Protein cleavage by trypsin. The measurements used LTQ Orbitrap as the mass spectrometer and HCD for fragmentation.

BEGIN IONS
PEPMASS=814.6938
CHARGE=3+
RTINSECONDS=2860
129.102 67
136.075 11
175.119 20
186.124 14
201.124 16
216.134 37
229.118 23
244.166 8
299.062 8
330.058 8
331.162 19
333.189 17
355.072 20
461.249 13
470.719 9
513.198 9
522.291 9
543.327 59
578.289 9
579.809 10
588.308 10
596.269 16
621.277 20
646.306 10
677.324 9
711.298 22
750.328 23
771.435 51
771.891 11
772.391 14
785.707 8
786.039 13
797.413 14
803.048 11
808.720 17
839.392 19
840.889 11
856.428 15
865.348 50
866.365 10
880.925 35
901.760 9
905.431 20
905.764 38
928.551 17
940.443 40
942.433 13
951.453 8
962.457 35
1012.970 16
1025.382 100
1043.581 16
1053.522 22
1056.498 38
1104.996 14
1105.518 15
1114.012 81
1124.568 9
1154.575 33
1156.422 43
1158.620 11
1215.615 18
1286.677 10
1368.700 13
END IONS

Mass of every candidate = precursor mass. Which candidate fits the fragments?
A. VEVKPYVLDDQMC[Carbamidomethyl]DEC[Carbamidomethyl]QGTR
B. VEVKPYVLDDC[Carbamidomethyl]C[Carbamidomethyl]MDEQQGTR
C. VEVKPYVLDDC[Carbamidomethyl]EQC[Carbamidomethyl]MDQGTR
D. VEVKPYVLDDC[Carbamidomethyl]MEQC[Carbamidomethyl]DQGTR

A.

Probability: 99%
Labelled peaks: 136.075 immonium Y, 175.119 y1, 201.124 a2, 229.118 b2, 333.189 y3, 461.249 y4, 513.198 y8^2, 522.291 b9^2, 579.809 b10^2, 588.308 internal PYVLD, 621.277 y5, 750.328 y6, 865.348 y7, 928.551 b8, 1025.382 y8, 1043.581 b9, 1156.422 y9, 1158.620 b10, 1286.677 b11